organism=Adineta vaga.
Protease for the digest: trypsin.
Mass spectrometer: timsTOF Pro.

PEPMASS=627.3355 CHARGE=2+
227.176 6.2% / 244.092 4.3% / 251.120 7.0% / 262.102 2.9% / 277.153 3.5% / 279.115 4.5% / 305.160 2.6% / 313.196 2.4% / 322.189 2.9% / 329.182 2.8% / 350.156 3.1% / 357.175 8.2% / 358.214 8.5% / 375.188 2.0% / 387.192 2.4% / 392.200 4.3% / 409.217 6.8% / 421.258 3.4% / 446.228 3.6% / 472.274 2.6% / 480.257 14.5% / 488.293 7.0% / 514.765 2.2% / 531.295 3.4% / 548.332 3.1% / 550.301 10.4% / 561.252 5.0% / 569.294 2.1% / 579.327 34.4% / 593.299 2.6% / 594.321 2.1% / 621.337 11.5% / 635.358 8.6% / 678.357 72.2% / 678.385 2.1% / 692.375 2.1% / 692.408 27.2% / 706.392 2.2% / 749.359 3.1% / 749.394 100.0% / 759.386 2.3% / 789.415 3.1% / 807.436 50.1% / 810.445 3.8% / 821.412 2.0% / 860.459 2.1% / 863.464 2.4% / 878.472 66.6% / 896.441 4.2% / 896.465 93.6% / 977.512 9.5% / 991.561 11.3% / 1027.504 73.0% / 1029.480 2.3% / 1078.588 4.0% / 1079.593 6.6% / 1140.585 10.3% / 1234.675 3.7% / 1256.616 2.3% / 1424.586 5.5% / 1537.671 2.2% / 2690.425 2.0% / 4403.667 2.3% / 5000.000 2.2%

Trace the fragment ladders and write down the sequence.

With m/z 627.3355 and charge 2+, the precursor has a neutral mass of 1252.656 Da.

Reading from the C-terminal end, the y series starts at water plus a proton (19.018):
y2 322.189: +303.171 = perhaps F + R (order unknown)
y3 421.258: +99.069 = V
y4 550.301: +129.043 = E
y5 621.337: +71.036 = A
y6 678.357: +57.020 = G
y7 749.394: +71.037 = A
y8 896.465: +147.071 = F
y9 1027.504: +131.039 = M
y10 1140.585: +113.081 = L/I
Last y -> MH+ (whole peptide): 113.08 = L/I

From the N-terminus, the b series, with one proton (1.007) as its origin:
b2 227.176: +226.169 = tentatively L/I + L/I
b3 358.214: +131.038 = M

Result: LLMFAGAEV{303.171}, incomplete where a mass is shown. Each L may be isoleucine.

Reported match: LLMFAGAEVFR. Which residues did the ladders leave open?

FR accounts for the 303.171 gap (calc. 303.170).
The peptide's calculated mass is 1252.664 Da.

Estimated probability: 90%
Assignments: 227.176 (b2), 251.120 (int MF-CO), 279.115 (int MF), 305.160 (y2-NH3), 322.189 (y2), 350.156 (int MFA), 357.175 (int GAEV), 358.214 (b3), 392.200 (int LMF), 421.258 (y3), 550.301 (y4), 621.337 (y5), 678.357 (y6), 749.394 (y7), 896.465 (y8), 1027.504 (y9), 1140.585 (y10)